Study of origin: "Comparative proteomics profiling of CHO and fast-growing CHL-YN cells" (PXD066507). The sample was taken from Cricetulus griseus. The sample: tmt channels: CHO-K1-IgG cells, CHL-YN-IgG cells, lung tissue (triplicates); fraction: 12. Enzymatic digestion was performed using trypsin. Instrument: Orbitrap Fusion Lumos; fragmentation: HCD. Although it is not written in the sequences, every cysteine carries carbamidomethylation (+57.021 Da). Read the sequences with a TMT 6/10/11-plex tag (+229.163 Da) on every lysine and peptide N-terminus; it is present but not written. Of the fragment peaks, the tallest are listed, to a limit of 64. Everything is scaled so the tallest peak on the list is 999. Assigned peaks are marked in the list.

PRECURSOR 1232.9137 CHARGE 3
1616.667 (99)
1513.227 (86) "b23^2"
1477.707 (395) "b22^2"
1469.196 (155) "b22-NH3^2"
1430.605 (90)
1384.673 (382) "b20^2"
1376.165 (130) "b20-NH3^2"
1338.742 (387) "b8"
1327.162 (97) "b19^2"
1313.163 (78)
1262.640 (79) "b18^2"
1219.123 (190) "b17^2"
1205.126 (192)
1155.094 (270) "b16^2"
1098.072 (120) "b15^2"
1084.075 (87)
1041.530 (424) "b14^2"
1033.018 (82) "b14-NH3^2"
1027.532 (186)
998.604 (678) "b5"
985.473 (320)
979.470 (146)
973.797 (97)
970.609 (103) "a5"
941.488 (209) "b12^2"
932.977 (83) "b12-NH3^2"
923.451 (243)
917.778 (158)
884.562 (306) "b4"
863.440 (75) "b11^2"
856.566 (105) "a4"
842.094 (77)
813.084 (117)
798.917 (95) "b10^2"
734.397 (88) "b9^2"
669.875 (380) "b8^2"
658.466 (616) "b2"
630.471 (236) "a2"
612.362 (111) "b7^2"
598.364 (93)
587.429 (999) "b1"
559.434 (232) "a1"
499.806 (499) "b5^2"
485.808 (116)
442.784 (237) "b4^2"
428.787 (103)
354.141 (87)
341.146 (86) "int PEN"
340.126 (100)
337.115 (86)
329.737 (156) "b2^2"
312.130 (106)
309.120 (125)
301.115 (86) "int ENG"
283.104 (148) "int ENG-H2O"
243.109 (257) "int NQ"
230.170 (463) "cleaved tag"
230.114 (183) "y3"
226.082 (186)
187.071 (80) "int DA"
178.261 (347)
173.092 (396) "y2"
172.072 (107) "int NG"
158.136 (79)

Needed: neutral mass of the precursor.
3695.719 Da; that is (m/z − 1.00728) times 3.

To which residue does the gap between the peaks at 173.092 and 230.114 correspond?
Difference 57.022, in line with glycine (G) (residue mass 57.021).

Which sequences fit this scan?
KAPENPQDEEERAELNQSEDADAAENGAGGP
Estimated probability: 99%
Close rivals: none in contention